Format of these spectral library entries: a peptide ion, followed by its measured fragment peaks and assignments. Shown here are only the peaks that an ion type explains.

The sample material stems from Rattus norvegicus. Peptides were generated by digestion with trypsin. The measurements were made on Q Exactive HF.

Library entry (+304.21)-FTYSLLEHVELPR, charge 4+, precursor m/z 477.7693
110.071 = 33 <imm H>
120.081 = 100 <imm F>
136.076 = 35 <imm Y>
175.119 = 7 <y1>
209.140 = 4 <HV-CO internal>
237.124 = 27 <TY-CO internal>
237.134 = 3 <HV internal>
249.098 = 3 <EH-H2O internal>
255.145 = 9 <y2-NH3>
265.119 = 8 <TY internal>
267.109 = 4 <EH internal>
272.172 = 8 <y2>
305.215 = 4 <whole tag>
385.256 = 10 <y3>
514.299 = 27 <y4>
613.367 = 38 <y5>
750.426 = 47 <y6>
861.457 = 7 <y7-H2O>
879.468 = 28 <y7>
992.553 = 13 <y8>
1105.637 = 5 <y9>
1337.725 = 4 <y11-H2O>
Confidence in the match: very high, 99%

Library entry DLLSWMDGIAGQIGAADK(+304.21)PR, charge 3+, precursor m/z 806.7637
159.092 = 33 <imm W>
175.119 = 14 <y1>
201.123 = 67 <a2>
229.118 = 53 <b2>
246.124 = 10 <SW-CO internal>
272.172 = 8 <y2>
274.119 = 15 <SW internal>
286.140 = 7 <DGI internal>
304.097 = 7 <MDG internal>
305.215 = 19 <whole tag>
342.200 = 20 <b3>
411.224 = 12 <b4-H2O>
429.234 = 7 <b4>
597.303 = 7 <b5-H2O>
630.374 = 7 <y9++>
704.474 = 38 <y3>
890.536 = 10 <y5>
961.577 = 7 <y6>
1018.597 = 64 <y7>
1131.681 = 36 <y8>
1316.761 = 73 <y10>
1387.799 = 100 <y11>
1500.885 = 11 <y12>
1557.906 = 52 <y13>
1654.909 = 15 <y14-H2O>
1672.930 = 54 <y14>
1803.969 = 51 <y15>
1990.049 = 13 <y16>
Confidence in the match: very high, 99%

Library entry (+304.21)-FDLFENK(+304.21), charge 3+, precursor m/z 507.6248
120.081 = 100 <imm F>
249.123 = 3 <FE-CO internal>
277.118 = 4 <FE internal>
305.214 = 12 <whole tag>
424.288 = 2 <a1>
451.320 = 20 <y1>
452.283 = 6 <b1>
548.336 = 6 <y2-NH3>
565.363 = 25 <y2>
567.310 = 82 <b2>
652.399 = 10 <a3>
676.395 = 6 <y3-H2O>
677.378 = 4 <y3-NH3>
680.394 = 62 <b3>
694.406 = 13 <y3>
799.467 = 6 <a4>
827.462 = 13 <b4>
841.474 = 1 <y4>
956.505 = 2 <b5>
Confidence in the match: very high, 99%